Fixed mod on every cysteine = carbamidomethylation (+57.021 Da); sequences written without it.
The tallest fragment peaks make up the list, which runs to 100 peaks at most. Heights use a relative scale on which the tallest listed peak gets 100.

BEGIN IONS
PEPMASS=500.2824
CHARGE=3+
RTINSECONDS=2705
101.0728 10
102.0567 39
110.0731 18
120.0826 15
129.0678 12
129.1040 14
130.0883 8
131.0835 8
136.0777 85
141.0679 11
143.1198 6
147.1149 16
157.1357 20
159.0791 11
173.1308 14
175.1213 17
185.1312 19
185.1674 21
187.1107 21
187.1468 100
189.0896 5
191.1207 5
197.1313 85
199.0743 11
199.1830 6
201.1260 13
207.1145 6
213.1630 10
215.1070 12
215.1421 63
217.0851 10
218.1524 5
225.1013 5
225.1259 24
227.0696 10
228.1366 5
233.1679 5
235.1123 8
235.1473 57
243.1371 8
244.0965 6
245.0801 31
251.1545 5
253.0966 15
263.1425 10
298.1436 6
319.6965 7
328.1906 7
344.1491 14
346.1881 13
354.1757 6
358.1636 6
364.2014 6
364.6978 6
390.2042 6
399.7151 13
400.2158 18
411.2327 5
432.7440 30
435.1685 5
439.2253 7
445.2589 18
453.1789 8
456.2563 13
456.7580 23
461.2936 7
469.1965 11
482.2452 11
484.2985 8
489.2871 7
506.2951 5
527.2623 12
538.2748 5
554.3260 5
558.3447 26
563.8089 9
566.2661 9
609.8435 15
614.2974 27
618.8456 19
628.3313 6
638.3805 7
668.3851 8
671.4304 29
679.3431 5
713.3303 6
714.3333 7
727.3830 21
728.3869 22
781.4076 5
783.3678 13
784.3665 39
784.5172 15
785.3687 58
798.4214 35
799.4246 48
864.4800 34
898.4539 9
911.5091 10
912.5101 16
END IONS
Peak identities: y1 = 175.12, y3 = 346.19, y4 = 445.26, y5 = 558.34, y6 = 671.43, y7 = 784.52, y8²⁺ = 461.29, y10²⁺ = 554.33, y11²⁺ = 618.85, y12²⁺ = 668.39, b2 = 263.14, b6²⁺ = 358.16, y11-H2O²⁺ = 609.84, a2 = 235.15, int. EADH = 453.18, Imm-E = 102.06, Imm-H = 110.07, Imm-Y = 136.08
Possible peptides: {"YVEADHLIIVGNR": 0.90}
Explained intensity: 24% | Species: Brochothrix thermosphacta

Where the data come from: Experimental condition: material: bacterial cells; medium: meat simulation medium; time: exponential growth phase. Peptides were produced with trypsin as the protease. Measured on Q Exactive HF-X (HCD).